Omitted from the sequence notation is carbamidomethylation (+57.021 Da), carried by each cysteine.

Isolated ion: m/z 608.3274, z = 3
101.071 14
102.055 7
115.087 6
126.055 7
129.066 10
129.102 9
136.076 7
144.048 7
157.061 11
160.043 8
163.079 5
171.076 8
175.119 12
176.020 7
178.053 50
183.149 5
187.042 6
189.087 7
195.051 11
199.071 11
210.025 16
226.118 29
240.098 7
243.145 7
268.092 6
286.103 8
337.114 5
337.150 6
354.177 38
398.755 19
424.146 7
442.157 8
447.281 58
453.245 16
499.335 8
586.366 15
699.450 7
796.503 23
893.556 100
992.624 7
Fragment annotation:
m/z 175.12: y1 +R
m/z 499.34: y4 +PVK
m/z 586.37: y5 +S
m/z 699.45: y6 +I
m/z 796.50: y7 +P
m/z 398.76: y7++
m/z 893.56: y8 +P
m/z 447.28: y8++
m/z 992.62: y9 +V
m/z 199.07: b2-H2O
m/z 286.10: b3-H2O
m/z 102.06: a1
m/z 189.09: a2
m/z 226.12: internal PQ
m/z 354.18: internal PQQ
m/z 453.25: internal PQQV
m/z 101.07: imm(Q)
Best match: ESSSSPQQVPPISPVKR 0.90
Modifications: none
Chemical formula: C78H131N23O27
Theoretical neutral mass: 1821.9585 Da
Error: +1.0 ppm
Explained intensity: 64%
Bonds covered: 7 of 16
Measured neutral mass: 1821.960 Da

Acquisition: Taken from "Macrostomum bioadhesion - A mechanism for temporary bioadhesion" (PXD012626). In terms of species, the sample is from Macrostomum lignano. Experimental condition: strain: DV1; material: adhesive footprints. The protease here was trypsin. Instrument: Q Exactive; fragmentation: HCD.